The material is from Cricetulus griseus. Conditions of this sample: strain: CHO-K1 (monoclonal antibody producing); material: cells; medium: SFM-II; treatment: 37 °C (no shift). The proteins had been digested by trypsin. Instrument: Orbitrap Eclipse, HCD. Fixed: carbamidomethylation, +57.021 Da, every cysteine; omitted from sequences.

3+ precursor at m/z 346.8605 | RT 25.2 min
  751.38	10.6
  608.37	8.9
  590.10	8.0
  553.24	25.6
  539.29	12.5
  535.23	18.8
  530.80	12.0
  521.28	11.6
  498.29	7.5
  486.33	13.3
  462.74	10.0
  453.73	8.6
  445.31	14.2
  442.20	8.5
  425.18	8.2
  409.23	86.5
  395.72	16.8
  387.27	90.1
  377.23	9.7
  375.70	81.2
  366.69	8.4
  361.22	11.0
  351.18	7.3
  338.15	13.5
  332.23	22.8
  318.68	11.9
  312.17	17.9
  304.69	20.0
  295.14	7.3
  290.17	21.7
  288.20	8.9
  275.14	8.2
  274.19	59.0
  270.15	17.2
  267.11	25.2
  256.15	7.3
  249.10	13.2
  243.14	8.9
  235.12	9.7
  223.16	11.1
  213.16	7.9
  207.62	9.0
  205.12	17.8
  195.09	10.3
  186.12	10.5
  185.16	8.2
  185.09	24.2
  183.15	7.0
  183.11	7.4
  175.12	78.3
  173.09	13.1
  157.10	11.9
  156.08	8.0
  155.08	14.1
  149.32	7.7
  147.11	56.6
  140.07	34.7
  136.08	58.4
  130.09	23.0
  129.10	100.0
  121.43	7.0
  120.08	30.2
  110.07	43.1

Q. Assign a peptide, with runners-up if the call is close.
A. EHASQVLVR (secure, 99%)

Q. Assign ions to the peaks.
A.
m/z 110.07: imm H
m/z 175.12: y1
m/z 249.10: b2-H2O
m/z 267.11: b2
m/z 274.19: y2
m/z 338.15: b3
m/z 387.27: y3
m/z 425.18: b4
m/z 486.33: y4
m/z 535.23: b5-H2O
m/z 553.24: b5

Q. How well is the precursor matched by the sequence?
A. The error is -2.0 ppm relative to the theoretical m/z of 346.8612.

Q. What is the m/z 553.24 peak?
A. The identity of the m/z 553.24 peak is b5: the first 5 residues (EHASQ), charge 1+.

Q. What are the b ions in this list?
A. b2, b3, b4 and b5.